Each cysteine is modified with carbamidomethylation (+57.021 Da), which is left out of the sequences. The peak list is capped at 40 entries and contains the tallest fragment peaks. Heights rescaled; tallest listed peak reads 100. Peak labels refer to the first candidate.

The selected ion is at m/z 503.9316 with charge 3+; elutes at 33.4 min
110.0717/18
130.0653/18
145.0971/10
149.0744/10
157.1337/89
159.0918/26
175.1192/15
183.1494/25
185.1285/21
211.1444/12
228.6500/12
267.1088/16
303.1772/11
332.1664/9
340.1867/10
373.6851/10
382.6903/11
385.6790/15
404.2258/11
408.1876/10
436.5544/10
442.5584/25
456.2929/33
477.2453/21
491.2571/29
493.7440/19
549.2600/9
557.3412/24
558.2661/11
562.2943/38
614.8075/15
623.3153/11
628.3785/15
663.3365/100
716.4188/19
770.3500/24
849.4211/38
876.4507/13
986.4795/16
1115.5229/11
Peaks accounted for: H immonium at 110.0717, a2 at 157.1337, W immonium at 159.0918, y1 at 175.1192, internal IP-CO at 183.1494, b2 at 185.1285, internal IP at 211.1444, internal EH at 267.1088, y3 at 303.1772, internal PIE at 340.1867, y4 at 404.2258, y12+++ at 442.5584, internal PIEH at 477.2453, y5 at 491.2571, y9++ at 493.7440, y10-H2O++ at 549.2600, y10++ at 558.2661, y6 at 562.2943, y11++ at 614.8075, y7 at 663.3365, y8 at 849.4211, y9 at 986.4795, y10 at 1115.5229
Proposed peptides:
1. AIPIEHWTASTGAR | 99%
Molecular formula: C67H104N20O20 | Share of listed intensity explained: 70% | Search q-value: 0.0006 | From protein: Insulinase family protein (H16_A0365, Q0KEQ5) | Residues: 34-47 | Species: Cupriavidus necator | Specificity: one end was not made by the enzyme | Order not fixed by the main ion series: A1-I2, G12-A13

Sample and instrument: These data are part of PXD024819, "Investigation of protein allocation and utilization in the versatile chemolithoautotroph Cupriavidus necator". The biological material was derived from Cupriavidus necator H16. The digesting enzyme was trypsin. The mass spectrometer used was Q Exactive HF, with HCD as the fragmentation method.